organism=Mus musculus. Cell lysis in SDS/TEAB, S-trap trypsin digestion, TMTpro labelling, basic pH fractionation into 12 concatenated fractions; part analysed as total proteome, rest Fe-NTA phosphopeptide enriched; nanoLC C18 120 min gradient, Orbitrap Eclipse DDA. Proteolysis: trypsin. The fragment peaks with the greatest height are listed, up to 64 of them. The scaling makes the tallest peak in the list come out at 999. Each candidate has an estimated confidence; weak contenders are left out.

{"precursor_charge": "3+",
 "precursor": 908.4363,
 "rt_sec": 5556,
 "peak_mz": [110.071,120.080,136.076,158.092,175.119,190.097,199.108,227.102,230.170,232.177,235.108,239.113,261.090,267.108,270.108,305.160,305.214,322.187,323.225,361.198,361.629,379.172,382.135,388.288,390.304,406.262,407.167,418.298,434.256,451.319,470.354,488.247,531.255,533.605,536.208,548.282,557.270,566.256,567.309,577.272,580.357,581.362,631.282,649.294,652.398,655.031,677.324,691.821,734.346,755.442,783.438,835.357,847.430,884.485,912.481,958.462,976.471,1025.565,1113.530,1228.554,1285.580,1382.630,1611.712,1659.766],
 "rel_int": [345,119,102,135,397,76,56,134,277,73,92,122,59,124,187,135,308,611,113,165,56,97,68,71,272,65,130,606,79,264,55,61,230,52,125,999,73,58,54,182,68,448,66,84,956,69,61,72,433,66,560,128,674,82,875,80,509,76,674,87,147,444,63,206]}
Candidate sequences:
* [+304.2071]-IYAMEISDNPGDHELGEPEFR: very strong
Elemental formula: C113[13C]7H180N28[15N]2O40S
Calculated mass: 2722.2869 Da
Precursor error: +0.0 ppm
Bond coverage: 18 of 20
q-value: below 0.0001
Source protein: Adipocyte enhancer-binding protein 1 (Aebp1, Q640N1)
Location: 590-610
Species: Mus musculus
Measured neutral mass: 2722.287 Da
Fragment matches: 175.119 [y1], 322.187 [y2], 548.282 [y4], 677.324 [y5], 734.346 [y6], 847.430 [y7], 976.471 [y8], 1113.530 [y9], 557.270 [y9++], 1228.554 [y10], 1285.580 [y11], 1382.630 [y12], 691.821 [y12++], 1611.712 [y14], 418.298 [b1], 581.362 [b2], 652.398 [b3], 783.438 [b4], 912.481 [b5], 1025.565 [b6], 158.092 [y1-NH3], 305.160 [y2-NH3], 531.255 [y4-NH3], 958.462 [y8-H2O], 390.304 [a1], 755.442 [a4], 884.485 [a5], 199.108 [int(EP-CO)], 227.102 [int(EP)], 235.108 [int(YA)], 239.113 [int(HE-CO)], 261.090 [int(ME)], 267.108 [int(HE)], 270.108 [int(PGD)], 382.135 [int(DHE)], 407.167 [int(PGDH)], 536.208 [int(PGDHE)], 649.294 [int(PGDHEL)], 110.071 [H immonium], 120.080 [F immonium], 136.076 [Y immonium], 305.214 [intact tag]